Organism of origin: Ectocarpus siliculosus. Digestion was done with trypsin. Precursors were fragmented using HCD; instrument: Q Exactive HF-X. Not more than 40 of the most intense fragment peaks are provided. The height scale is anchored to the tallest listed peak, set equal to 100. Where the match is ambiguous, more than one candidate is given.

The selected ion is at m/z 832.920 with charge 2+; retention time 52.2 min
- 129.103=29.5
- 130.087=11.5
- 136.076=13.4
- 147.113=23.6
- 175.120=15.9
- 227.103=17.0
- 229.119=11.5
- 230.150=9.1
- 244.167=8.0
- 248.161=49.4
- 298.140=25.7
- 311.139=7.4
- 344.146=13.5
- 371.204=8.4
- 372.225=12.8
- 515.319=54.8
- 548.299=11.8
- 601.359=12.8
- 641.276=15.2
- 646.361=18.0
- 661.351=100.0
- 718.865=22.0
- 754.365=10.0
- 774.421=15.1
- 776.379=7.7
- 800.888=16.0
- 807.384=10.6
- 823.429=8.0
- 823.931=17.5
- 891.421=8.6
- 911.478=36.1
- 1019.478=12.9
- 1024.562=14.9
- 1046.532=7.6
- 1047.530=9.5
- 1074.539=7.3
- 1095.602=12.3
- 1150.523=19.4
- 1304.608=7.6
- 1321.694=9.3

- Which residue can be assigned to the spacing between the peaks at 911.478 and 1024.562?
  Measured gap 113.084 versus residue mass 113.084: a match to leucine or isoleucine (L/I).

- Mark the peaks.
  147.11 y_1 | 248.16 y_2 | 515.32 y_5 | 646.36 y_6 | 774.42 y_7 | 911.48 y_8 | 1024.56 y_9 | 1095.60 y_10 | 548.30 y_10^2 | 1321.69 y_12 | 661.35 y_12^2 | 718.87 y_13^2 | 776.38 y_14^2 | 229.12 b_2 | 344.15 b_3 | 641.28 b_6 | 754.37 b_7 | 891.42 b_8 | 1019.48 b_9 | 1150.52 b_10 | 1304.61 b_12 | 129.10 y_1-H2O | 130.09 y_1-NH3 | 230.15 y_2-H2O | 227.10 int. PE | 298.14 int. PEA

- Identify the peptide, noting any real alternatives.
  LDDPEALHQMPGITK (confidence 99%)

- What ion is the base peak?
  What appears at m/z 661.351 is y_12^2, namely the last 12 residues (PEALHQMPGITK), charge 2+.